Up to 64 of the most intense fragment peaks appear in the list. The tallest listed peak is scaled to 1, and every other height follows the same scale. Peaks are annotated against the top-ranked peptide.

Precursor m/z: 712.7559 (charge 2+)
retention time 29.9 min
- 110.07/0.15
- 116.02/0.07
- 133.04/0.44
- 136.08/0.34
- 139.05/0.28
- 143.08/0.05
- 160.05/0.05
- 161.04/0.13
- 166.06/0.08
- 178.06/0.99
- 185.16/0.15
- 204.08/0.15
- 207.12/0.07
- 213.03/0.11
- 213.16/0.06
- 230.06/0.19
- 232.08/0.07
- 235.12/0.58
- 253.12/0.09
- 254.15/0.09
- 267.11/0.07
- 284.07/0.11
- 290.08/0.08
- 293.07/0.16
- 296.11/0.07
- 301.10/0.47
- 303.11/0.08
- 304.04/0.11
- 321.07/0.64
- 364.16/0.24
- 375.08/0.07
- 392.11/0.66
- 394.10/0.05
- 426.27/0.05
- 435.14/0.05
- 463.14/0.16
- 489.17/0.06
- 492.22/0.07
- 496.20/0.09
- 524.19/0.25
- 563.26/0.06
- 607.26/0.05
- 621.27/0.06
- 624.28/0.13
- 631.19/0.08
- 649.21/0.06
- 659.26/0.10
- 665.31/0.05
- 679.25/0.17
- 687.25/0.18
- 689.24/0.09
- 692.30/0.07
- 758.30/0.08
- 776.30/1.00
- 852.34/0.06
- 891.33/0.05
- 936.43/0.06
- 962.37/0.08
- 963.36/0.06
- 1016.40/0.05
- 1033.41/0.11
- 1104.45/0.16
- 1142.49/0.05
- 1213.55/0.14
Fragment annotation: 110.07 = imm H | 133.04 = a1 | 136.08 = imm Y | 143.08 = int AA | 204.08 = int C[Carbamidomethyl]A-CO | 207.12 = int PH-CO | 232.08 = int C[Carbamidomethyl]A | 235.12 = int PH | 253.12 = y2 | 267.11 = int HE | 290.08 = int EC[Carbamidomethyl] | 293.07 = a2 | 303.11 = int C[Carbamidomethyl]AA | 321.07 = b2 | 364.16 = int PHE | 392.11 = b3 | 463.14 = b4 | 524.19 = int PHEC[Carbamidomethyl] | 631.19 = b6-H2O | 649.21 = b6 | 679.25 = y5 | 687.25 = int PHEC[Carbamidomethyl]Y | 758.30 = y6-H2O | 776.30 = y6 | 891.33 = y7 | 962.37 = y8 | 1033.41 = y9 | 1104.45 = y10
Best hit: C[Carbamidomethyl]C[Carbamidomethyl]AAADPHEC[Carbamidomethyl]YA
Match probability: 0.99
Could also be: -
Mods: carbamidomethylation on C1, carbamidomethylation on C2 and carbamidomethylation on C10; Elemental formula: C56H81N17O21S3; Precursor error: +1.2 ppm; Protein's organism: Homo sapiens; Precursor neutral mass: 1423.497 Da; Specificity: one end was not made by the enzyme; Stretches of unproven order: H8-C10, Y11-A12

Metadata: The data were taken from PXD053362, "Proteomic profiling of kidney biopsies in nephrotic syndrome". The specimen is from Homo sapiens. Experimental condition: material: laser-microdissected kidney biopsy tissue (FFPE); clinical group: idiopathic nephrotic syndrome. The digestion used trypsin. Note that the data were acquired on Orbitrap Exploris 480 with HCD fragmentation.